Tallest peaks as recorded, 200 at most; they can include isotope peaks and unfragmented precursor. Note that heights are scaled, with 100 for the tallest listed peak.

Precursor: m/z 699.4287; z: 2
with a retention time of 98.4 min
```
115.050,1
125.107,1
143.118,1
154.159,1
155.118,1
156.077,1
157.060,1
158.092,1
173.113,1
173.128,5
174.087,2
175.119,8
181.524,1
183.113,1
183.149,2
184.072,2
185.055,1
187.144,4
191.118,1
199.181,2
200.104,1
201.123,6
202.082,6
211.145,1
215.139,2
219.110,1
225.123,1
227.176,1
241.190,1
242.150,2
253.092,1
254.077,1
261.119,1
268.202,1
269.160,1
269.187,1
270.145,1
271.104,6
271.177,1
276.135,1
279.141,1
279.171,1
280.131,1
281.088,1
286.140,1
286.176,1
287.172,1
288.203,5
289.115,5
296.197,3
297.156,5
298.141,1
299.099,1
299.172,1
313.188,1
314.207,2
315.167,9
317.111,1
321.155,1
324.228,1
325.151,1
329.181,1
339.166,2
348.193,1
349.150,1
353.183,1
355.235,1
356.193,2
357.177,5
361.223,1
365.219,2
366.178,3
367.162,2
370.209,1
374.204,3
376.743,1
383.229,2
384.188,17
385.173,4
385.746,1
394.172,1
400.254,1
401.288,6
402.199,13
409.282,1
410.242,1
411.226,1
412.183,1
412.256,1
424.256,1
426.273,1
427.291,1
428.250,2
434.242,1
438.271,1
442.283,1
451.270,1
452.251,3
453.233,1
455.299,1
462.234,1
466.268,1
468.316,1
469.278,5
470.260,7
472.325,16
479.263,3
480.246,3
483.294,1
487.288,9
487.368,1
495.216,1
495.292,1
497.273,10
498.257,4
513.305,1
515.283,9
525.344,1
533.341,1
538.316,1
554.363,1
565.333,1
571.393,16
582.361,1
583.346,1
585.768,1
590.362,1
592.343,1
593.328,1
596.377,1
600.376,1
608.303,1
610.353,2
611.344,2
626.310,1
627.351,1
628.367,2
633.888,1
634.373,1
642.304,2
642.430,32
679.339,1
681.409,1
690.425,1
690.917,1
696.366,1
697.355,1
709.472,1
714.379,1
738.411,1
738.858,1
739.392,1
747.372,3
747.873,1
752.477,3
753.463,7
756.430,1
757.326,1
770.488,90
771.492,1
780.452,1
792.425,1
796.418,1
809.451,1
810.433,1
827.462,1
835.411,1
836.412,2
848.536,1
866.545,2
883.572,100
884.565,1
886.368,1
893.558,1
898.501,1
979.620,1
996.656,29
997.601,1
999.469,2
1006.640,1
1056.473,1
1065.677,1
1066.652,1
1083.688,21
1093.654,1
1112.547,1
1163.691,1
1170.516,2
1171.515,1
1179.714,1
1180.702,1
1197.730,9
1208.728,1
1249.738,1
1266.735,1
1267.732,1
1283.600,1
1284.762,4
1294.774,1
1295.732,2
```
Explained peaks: y8 at 883.572; y7 at 770.488; y6 at 642.430; y9 at 996.656; y10 at 1083.688; b4-H2O at 384.188; y5 at 571.393; y4 at 472.325; b4 at 402.199; b5-H2O at 497.273; y11 at 1197.730; b3 at 315.167; a5 at 487.288; b5 at 515.283; y1 at 175.119; y7-NH3 at 753.463; b2 at 201.123; internal-SN at 202.082; internal-SNS-H2O at 271.104; y3 at 401.288; b3-H2O at 297.156; a2 at 173.128; internal-SNS at 289.115; y2 at 288.203; y12 at 1284.762; b5-NH3 at 498.257; b4-NH3 at 385.173; a4 at 374.204; internal-SLI-H2O at 296.197; y8-NH3 at 866.545; internal-NSLI at 428.250; internal-SLI at 314.207; internal-LI-CO at 199.181; b6 at 628.367; internal-IQ at 242.150; internal-SN-H2O at 184.072; b6-H2O at 610.353; internal-SN-CO at 174.087; b6-NH3 at 611.344; internal-LIQ at 355.235; internal-LI at 227.176; y2-NH3 at 271.177; y10-H2O at 1065.677; b3-NH3 at 298.141; y11-NH3 at 1180.702; a3 at 287.172; a6 at 600.376; b8 at 827.462; b2-H2O at 183.113; internal-IQA at 313.188; y7 13C at 771.492; y4-NH3 at 455.299; b8-NH3 at 810.433; y12-NH3 at 1267.732; b7-NH3 at 739.392; internal-IQAV at 412.256; precursor-H2O 2+ at 690.425; b7 at 756.430; y11-H2O 2+ at 590.362; internal-QAV at 299.172; precursor-NH3 2+ at 690.917; y5-NH3 at 554.363; internal-QAVA at 370.209; y1-NH3 at 158.092; b7-H2O at 738.411; y11-H2O at 1179.714; y12-NH3 2+ at 634.373; internal-QA at 200.104; y7 2+ at 385.746; b8-H2O at 809.451; internal-LIQA at 426.273; y10-H2O 2+ at 533.341
Ranked matches: {"LSNSLIQAVALLR": "99%"}
Precursor mass error: +1.9 ppm | Backbone bonds with an ion: 12 of 12 | Measured neutral mass: 1396.843 Da | Order not shown by the fragments: none
Another precursor seems to contribute: TLAFGIPIINGLEDGDHSAR (3+), giving b2 at 215.139; b3 at 286.176; y7 at 757.326; y8 at 886.368; y10 at 1056.473; y11 at 1170.516; y12 at 1283.600

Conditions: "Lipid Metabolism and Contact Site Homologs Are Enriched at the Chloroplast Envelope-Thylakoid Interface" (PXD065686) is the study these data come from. The material is from Lathyrus oleraceus. Sample details: material: chloroplast membrane fraction; extract: sucrose gradient membrane fraction, in-gel tryptic digest. The protease here was trypsin. Data acquired on Orbitrap Eclipse.